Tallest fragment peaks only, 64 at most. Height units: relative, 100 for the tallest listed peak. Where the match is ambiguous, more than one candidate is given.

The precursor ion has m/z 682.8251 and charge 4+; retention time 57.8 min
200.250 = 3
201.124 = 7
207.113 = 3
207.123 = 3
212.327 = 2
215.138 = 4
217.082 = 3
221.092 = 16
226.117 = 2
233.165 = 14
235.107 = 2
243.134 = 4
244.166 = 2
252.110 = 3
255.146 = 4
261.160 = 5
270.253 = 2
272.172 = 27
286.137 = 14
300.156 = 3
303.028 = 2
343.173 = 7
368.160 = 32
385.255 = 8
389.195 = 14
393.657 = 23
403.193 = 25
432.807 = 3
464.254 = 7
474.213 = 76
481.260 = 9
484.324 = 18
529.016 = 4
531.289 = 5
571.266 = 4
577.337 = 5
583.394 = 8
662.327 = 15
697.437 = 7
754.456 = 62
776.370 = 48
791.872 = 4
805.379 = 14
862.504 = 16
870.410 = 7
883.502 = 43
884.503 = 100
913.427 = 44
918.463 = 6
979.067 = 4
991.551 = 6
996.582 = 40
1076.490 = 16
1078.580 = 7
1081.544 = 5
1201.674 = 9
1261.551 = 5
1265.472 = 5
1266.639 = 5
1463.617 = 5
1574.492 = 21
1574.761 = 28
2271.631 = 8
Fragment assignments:
m/z 286.137: b5++
m/z 343.173: b3
m/z 403.193: b7++
m/z 474.213: b4
m/z 531.289: y4
m/z 571.266: b5
m/z 662.327: y5
m/z 776.370: y6
m/z 805.379: b7
m/z 913.427: y7
m/z 918.463: b8
m/z 1076.490: y8
m/z 1463.617: y12
Potential peptides:
1. RGEMPPHIFSISDNAYHNMLQDR [99%]
Modifications: none
Calculated mass: 2727.2646 Da
Precursor error: +2.5 ppm
Share of listed intensity explained: 31%
Cleavages seen: 11 of 22
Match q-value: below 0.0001
Order not fixed by the main ion series: R1-E3, P6-H7, F9-I11, S12-A15, L20-R23

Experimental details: Sample organism: Schistosoma mansoni. Sample conditions: material: esophageal fragment; time: adult, 45 days after mouse infection. Proteolytic enzyme: trypsin.